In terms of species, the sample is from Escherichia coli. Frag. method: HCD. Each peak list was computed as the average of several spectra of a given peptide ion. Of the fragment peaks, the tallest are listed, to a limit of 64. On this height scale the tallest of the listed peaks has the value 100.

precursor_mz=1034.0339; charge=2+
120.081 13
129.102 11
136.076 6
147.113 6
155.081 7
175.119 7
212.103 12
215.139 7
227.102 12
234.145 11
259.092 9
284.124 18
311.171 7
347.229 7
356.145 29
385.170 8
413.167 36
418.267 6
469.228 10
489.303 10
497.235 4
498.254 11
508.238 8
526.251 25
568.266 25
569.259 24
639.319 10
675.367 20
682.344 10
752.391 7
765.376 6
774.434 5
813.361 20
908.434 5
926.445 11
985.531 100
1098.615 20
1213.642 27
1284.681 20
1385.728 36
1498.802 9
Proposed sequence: [+43.0058]-LGPEEITADIPNVGEAALSK (firm, 99%)
PTMs: carbamylation on the N-terminus; Elemental formula: C89H147N23O33; Explained intensity: 79%; Protein's organism: Escherichia coli; Residues whose order the peaks leave open: L1-P3, P11-N12, G14-E15
Ions assigned:
y1 147.11
y2 234.15
y3 347.23
y4 418.27
y5 489.30
y7 675.37
y8 774.43
y10 985.53
y11 1098.62
y12 1213.64
y13 1284.68
y14 1385.73
y15 1498.80
b3 311.17
b5 569.26
b6 682.34
b7-18 765.38
a1 129.10
internal GP 155.08
internal PN 212.10
internal IT 215.14
internal PE 227.10
internal EE 259.09
internal GPE 284.12
internal PEE 356.15
internal GPEE 413.17
internal PEEI 469.23
internal PNVGE 497.24
internal PNVGEA 568.27